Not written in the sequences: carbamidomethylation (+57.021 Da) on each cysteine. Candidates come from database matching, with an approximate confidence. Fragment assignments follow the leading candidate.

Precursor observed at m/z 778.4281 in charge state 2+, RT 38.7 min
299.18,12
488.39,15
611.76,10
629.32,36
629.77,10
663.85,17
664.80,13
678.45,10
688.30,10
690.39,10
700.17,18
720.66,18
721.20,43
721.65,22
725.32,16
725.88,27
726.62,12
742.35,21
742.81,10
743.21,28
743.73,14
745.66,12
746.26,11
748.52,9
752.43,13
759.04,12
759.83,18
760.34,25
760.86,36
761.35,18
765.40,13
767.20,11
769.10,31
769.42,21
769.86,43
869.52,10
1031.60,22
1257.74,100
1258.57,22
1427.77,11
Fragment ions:
299.18  b_3
488.39  y_4
629.32  y_12²⁺
688.30  y_6
769.86  parent-H2O²⁺
869.52  y_8-H2O
1031.60  y_10
1257.74  y_12
1258.57  y_12 M+1
1427.77  y_14
Possible peptides: {"KAVPEGSQAAESLLR": 0.99}
Theoretical neutral mass: 1554.8366 Da
Mass error: +3.3 ppm
Intensity explained: 35%
Residues whose order the peaks leave open: A2-V3, P4-E5, G6-A9, A10-E11, S12-R15

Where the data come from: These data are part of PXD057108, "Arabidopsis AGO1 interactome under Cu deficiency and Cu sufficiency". The sample analysed here came from Arabidopsis thaliana. Sample conditions: strain: Col-0; material: seedlings; time: 12 days growth; extract: Strep-Tactin affinity purification of TST-AGO1 complexes. Proteolysis was carried out with trypsin. The peptide ions were fragmented by CID; the mass spectrometer was Orbitrap Fusion. The fragment scans are low resolution (about ±0.5 m/z).